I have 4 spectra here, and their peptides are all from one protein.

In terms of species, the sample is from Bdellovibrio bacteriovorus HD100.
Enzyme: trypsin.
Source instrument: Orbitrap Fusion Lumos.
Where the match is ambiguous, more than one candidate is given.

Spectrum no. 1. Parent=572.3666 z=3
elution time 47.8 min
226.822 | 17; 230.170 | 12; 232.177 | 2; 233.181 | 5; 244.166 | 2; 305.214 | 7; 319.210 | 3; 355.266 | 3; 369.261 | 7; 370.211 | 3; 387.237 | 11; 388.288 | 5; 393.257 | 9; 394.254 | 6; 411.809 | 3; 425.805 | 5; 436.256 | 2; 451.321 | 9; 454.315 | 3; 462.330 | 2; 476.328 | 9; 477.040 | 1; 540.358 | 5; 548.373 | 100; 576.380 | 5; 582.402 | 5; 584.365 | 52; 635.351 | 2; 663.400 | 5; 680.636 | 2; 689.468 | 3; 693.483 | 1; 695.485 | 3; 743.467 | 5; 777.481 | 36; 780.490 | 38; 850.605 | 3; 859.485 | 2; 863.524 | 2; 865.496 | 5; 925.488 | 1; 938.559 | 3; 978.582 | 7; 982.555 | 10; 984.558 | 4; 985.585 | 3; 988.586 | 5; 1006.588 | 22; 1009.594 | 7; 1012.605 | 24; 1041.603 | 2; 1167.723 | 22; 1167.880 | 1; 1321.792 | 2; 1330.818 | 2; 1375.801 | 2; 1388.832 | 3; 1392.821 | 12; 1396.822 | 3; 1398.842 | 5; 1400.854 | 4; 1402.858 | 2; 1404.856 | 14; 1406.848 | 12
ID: [+304.2071]-K[+304.2071]LTTDPK[+304.2071]
Assignment confidence: high
Ion assignments:
305.214 intact tag
369.261 b1(2+)
425.805 b2(2+)
451.321 y1
476.328 b3(2+)
548.373 y2
584.365 b5(2+)
663.400 y3
850.605 b2
865.496 y5
978.582 y6
1167.723 b5

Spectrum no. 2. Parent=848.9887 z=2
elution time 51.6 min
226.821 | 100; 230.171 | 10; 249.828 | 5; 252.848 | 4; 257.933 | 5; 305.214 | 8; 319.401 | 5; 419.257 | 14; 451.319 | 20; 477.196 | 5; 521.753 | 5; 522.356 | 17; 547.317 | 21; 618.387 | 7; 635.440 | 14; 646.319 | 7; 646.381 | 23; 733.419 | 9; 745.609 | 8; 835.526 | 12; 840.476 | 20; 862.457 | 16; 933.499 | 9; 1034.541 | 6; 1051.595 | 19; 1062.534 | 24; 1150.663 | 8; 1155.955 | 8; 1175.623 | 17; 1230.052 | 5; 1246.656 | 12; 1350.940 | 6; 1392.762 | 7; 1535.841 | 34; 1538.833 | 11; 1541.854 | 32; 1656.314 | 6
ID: [+304.2071]-NQVSEAELAK[+304.2071]
Assignment confidence: high
Ion assignments:
305.214 intact tag
419.257 b1
451.319 y1
522.356 y2
547.317 b2
618.387 a3
635.440 y3
646.381 b3
733.419 b4
835.526 y5
840.476 precursor-NH3(2+)
862.457 b5
933.499 b6
1034.541 a7
1051.595 y7
1062.534 b7
1150.663 y8
1175.623 b8
1246.656 b9

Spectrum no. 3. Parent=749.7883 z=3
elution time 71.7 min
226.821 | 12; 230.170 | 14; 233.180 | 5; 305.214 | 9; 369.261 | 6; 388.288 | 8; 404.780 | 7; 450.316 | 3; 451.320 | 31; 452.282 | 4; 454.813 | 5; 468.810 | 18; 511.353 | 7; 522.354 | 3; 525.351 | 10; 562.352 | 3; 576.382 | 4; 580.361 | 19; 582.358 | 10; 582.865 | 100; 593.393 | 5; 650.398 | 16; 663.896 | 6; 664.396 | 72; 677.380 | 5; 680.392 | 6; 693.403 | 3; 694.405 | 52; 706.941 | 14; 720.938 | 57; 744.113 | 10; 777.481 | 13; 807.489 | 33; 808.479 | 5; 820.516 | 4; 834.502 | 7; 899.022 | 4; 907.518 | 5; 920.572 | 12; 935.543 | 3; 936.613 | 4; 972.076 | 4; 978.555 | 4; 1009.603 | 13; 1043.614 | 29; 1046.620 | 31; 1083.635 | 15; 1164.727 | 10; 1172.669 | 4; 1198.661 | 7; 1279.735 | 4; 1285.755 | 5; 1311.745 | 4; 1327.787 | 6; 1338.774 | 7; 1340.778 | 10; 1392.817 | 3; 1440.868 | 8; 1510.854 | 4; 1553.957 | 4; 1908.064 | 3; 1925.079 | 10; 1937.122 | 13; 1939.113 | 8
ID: [+304.2071]-K[+304.2071]AQLDYLINEK[+304.2071]
Assignment confidence: high
Ion assignments:
305.214 intact tag
369.261 b1(2+)
404.780 b2(2+)
451.320 y1
468.810 b3(2+)
525.351 b4(2+)
562.352 y2-H2O
580.361 y2
582.865 b5(2+)
664.396 b6(2+)
677.380 y3-NH3
694.405 y3
720.938 b7(2+)
744.113 precursor-NH3(3+)
777.481 b8(2+)
807.489 y4
834.502 b9(2+)
899.022 b10(2+)
920.572 y5
936.613 b3
1083.635 y6
1164.727 b5
1198.661 y7
1311.745 y8
1327.787 b6
1440.868 b7
1510.854 y10
1553.957 b8
Probably co-isolated: [+304.2071]-FLDQVAAK[+304.2071], charge 2, m/z 750.46; its peaks: y2 522.354, y3 593.393, b3 680.392, y5 820.516, b5 907.518, y6 935.543, b6 978.555

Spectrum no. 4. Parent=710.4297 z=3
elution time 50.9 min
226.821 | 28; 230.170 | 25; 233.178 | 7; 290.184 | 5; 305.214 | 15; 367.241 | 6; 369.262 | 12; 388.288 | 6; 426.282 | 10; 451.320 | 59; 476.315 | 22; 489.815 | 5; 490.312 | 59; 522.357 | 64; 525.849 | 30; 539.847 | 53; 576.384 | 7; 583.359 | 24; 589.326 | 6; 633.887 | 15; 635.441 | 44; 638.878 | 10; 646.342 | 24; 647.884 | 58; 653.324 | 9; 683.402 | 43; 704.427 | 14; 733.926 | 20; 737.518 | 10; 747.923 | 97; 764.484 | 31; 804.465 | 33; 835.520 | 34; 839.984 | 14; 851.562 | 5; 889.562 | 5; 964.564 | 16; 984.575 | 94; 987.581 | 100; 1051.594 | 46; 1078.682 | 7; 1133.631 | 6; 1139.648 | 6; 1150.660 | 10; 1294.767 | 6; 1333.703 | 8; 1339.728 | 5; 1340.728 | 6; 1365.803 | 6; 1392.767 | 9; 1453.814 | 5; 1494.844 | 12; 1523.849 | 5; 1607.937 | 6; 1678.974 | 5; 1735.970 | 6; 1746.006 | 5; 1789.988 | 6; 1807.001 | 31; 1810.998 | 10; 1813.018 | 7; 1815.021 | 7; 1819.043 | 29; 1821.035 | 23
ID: [+304.2071]-K[+304.2071]NQVSEAELAK[+304.2071]
Assignment confidence: high
Ion assignments:
305.214 intact tag
369.262 b1(2+)
426.282 b2(2+)
451.320 y1
490.312 b3(2+)
522.357 y2
539.847 b4(2+)
583.359 b5(2+)
635.441 y3
638.878 b6-H2O(2+)
647.884 b6(2+)
683.402 b7(2+)
704.427 precursor-H2O(3+)
737.518 b1
747.923 b8(2+)
764.484 y4
804.465 b9(2+)
835.520 y5
839.984 b10(2+)
851.562 b2
964.564 y6
1051.594 y7
1078.682 b4
1133.631 y8-NH3
1150.660 y8
1294.767 b6
1365.803 b7
1392.767 y10
1494.844 b8
1607.937 b9
1678.974 b10

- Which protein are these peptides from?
  Survival protein SurA (surA, Q6MRQ7).

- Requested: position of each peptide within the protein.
  KAQLDYLINEK (60-70), KNQVSEAELAK (98-108), NQVSEAELAK (99-108), KLTTDPK (263-269).

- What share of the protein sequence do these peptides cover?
  Coverage by residue: 29 of 307 (9%).